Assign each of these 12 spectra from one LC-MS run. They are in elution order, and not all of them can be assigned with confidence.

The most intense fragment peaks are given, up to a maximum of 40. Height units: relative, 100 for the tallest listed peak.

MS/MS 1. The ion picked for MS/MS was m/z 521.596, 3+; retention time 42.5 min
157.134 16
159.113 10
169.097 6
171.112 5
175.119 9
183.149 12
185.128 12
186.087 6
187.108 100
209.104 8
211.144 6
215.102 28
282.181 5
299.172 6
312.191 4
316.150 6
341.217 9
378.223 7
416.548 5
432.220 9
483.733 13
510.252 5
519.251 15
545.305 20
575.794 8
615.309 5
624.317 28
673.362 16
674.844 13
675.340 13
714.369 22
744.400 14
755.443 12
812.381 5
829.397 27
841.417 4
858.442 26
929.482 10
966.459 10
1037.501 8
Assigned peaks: none
Interpretation: none found

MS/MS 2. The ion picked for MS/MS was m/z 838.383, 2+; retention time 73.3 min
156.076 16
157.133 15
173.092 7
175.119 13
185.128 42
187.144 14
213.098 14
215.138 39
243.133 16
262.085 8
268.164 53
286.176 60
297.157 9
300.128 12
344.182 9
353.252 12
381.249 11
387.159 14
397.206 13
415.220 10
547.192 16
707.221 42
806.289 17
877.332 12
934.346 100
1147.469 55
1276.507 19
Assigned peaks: none
Interpretation: not identified

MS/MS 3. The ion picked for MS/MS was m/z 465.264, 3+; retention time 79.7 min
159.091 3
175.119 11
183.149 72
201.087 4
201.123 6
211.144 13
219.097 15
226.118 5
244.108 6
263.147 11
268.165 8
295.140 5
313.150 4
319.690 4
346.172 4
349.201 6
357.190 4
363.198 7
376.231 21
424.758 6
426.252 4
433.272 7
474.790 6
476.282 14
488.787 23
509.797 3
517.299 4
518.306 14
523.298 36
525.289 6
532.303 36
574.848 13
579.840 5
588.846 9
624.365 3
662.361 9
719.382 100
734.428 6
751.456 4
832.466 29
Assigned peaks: none
Interpretation: unidentified

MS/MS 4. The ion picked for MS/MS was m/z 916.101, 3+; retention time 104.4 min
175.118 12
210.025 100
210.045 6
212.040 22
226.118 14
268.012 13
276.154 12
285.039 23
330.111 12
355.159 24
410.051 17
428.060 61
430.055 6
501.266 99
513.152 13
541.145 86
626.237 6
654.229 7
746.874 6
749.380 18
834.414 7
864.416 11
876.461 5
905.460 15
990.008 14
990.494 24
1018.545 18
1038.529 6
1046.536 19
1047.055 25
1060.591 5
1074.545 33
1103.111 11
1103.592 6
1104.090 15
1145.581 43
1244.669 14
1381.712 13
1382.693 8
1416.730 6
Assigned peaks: none
Interpretation: no reliable match

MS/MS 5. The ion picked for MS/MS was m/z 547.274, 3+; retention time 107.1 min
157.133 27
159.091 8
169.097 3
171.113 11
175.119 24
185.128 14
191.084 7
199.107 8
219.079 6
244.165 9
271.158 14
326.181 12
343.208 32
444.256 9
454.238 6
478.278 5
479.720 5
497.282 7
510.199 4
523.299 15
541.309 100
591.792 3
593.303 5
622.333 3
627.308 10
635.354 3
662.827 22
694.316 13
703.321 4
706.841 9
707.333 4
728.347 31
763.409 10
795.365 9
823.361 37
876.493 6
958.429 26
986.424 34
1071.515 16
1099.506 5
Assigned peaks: none
Interpretation: unassigned

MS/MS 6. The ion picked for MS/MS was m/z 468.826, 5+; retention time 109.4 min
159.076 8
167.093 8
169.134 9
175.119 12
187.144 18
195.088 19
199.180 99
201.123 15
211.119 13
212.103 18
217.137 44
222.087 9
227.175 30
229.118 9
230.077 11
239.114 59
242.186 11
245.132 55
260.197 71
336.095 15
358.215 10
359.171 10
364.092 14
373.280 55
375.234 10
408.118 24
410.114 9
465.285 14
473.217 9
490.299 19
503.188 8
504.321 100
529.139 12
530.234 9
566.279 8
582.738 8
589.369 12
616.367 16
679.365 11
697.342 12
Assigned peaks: none
Interpretation: none found

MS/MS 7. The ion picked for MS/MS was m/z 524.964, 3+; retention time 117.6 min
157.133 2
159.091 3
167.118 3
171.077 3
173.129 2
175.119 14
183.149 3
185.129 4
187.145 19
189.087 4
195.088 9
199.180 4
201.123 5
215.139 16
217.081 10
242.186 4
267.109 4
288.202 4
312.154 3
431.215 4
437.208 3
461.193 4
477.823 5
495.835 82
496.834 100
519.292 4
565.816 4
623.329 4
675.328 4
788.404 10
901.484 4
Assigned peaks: 175.119 -> y1; 288.202 -> y2; 623.329 -> y10^2; 215.139 -> b2; 187.145 -> a2
Interpretation: TLIKKQENSDQIR - 0.70

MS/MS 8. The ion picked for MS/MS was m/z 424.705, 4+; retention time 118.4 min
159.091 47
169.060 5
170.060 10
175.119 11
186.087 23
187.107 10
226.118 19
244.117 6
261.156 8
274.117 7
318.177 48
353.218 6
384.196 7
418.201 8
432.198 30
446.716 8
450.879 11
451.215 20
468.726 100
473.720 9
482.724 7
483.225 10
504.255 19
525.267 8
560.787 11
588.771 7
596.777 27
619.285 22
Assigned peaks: none
Interpretation: not identified

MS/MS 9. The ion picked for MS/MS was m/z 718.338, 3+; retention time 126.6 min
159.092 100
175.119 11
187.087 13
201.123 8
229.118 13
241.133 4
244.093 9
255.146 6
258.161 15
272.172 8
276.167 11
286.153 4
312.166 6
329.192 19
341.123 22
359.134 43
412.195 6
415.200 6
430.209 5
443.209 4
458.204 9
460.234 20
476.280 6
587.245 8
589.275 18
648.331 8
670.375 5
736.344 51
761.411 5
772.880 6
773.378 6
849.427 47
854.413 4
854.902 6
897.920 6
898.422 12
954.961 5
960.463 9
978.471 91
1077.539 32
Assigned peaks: none
Interpretation: no reliable match

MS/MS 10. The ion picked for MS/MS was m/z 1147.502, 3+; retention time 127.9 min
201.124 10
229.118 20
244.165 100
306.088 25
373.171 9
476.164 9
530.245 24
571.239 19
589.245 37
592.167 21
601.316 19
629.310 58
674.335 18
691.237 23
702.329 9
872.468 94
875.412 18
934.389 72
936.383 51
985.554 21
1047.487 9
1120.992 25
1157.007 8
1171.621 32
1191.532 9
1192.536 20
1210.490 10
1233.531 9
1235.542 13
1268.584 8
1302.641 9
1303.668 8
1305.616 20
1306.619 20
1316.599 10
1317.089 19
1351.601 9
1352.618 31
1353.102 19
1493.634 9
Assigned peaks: none
Interpretation: no peptide assigned

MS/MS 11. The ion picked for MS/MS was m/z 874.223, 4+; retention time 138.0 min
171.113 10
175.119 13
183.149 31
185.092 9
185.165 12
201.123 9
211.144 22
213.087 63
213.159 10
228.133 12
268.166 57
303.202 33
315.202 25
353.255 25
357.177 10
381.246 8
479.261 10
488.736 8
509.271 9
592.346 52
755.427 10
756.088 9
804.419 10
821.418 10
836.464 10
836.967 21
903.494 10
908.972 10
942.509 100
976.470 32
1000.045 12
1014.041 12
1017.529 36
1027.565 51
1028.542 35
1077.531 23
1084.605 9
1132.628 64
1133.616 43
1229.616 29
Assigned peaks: none
Interpretation: not identified
Seems to contain ions of: LVEHLPDVNPDPLGLPDAVMMRPSVVAVLDGVK/4 at m/z 873.97, with 213.159 -> b2; 303.202 -> y3; 479.261 -> b4; 592.346 -> b5; 903.494 -> b8; 1229.616 -> b11

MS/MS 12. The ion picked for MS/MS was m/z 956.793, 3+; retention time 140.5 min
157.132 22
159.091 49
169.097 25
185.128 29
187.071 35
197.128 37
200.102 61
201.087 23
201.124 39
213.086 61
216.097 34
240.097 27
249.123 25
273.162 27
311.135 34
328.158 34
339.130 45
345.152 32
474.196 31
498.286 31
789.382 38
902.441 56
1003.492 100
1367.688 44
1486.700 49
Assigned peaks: none
Interpretation: unassigned

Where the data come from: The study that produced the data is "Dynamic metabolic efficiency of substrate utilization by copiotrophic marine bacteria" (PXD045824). Organisms in this study: Alteromonas macleodii and Ruegeria pomeroyi DSS-3. Protein extracts, tryptic digest; trap and C18 Reprosil-Gold nanoLC column, 190 min formic acid/acetonitrile gradient; Orbitrap Fusion, orbitrap MS1 at 240000 resolution, data-dependent ion-trap MS/MS, label-free. Sample details: strain: DSS-3; material: cells; medium: acetate. Proteolytic enzyme: trypsin. What were the spectra measured on? Orbitrap Fusion.